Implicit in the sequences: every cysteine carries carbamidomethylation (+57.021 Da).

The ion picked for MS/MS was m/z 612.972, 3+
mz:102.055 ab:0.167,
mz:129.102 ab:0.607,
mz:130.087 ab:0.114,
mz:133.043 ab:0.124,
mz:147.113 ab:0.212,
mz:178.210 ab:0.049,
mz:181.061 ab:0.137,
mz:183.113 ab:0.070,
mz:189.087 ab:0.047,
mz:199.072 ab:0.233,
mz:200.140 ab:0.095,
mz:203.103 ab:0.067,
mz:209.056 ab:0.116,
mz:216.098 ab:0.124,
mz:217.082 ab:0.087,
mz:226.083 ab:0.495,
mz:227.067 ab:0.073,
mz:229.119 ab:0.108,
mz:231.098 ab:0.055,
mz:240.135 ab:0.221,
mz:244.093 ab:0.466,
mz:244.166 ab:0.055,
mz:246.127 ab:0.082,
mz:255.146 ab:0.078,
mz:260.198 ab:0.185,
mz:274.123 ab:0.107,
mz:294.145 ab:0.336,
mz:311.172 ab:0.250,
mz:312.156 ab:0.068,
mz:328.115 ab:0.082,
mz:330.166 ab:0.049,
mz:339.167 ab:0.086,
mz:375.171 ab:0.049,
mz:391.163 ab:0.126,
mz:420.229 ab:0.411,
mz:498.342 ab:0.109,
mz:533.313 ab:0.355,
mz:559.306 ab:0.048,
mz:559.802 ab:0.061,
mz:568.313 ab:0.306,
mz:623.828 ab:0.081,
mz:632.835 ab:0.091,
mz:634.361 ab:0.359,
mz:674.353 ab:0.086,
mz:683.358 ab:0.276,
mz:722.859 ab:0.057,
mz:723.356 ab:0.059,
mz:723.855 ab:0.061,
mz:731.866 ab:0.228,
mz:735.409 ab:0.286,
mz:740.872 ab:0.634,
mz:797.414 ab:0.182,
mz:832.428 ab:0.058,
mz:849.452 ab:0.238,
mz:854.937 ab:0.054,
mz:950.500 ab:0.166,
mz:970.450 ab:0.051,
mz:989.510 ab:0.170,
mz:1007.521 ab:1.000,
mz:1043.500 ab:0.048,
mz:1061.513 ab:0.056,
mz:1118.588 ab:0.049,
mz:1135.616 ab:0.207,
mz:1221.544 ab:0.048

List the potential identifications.
ENIDTEKGTNTTLCIK
Assignment confidence: secure, 99%

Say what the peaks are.
a1 102.055
y1-18 129.102
y1-17 130.087
immonium C(cam) 133.043
y1 147.113
int. DT-28 189.087
int. DT-18 199.072
int. TT 203.103
a2 216.098
int. DT 217.082
b2-18 226.083
b2-17 227.067
int. ID 229.119
int. TE 231.098
b2 244.093
int. LC-28 246.127
y2 260.198
int. LC 274.123
int. IDT-18 312.156
int. IDT 330.166
b3-18 339.167
int. TLC 375.171
y3 420.229
y4 533.313
y10-18^2 559.306
y10-17^2 559.802
y10^2 568.313
y11-18^2 623.828
y11^2 632.835
y5 634.361
y12-18^2 674.353
y12^2 683.358
y13-18^2 731.866
y6 735.409
y13^2 740.872
y14^2 797.414
y7-17 832.428
y7 849.452
y8 950.500
b9-18 970.450
y9-18 989.510
y9 1007.521
y10-17 1118.588
y10 1135.616

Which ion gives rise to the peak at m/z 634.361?
The identity of the m/z 634.361 peak is y5: the last 5 residues (TLCIK), charge 1+.